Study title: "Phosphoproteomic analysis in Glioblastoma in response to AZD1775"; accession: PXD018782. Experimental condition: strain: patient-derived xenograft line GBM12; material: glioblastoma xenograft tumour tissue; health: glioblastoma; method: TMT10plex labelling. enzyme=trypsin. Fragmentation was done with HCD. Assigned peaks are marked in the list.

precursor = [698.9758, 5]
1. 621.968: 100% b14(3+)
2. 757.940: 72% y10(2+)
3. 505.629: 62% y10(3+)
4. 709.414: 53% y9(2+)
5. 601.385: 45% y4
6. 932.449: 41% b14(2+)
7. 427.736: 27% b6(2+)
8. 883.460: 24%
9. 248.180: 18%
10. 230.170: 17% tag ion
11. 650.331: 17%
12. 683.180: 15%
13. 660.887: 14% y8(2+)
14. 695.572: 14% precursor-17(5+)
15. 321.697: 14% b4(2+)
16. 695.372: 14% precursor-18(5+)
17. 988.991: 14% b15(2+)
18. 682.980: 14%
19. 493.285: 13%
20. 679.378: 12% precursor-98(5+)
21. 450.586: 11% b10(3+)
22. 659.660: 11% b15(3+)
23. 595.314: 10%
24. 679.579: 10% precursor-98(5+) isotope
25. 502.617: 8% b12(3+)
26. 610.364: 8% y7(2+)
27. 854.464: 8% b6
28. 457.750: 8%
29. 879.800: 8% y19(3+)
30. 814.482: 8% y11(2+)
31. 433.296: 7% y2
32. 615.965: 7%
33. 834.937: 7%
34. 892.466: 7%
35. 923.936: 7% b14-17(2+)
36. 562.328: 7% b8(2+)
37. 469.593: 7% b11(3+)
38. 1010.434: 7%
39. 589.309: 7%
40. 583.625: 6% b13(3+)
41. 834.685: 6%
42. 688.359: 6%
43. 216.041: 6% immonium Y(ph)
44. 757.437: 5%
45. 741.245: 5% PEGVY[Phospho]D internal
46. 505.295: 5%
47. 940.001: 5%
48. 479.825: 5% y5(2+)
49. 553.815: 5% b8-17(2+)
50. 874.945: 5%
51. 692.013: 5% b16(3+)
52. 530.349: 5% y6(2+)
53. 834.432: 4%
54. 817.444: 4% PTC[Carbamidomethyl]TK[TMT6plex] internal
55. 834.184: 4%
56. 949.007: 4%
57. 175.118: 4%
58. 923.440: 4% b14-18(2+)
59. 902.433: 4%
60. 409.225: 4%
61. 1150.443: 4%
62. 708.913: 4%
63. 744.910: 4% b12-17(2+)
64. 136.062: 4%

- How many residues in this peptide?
  The peptide has 25 residues.

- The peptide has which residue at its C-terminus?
  It is lysine (K).

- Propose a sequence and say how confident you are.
  [TMT6plex]-QAGRPDLRPEGVY[Phospho]DIPPTC[Carbamidomethyl]TK[TMT6plex]PAGK[TMT6plex], probability 99%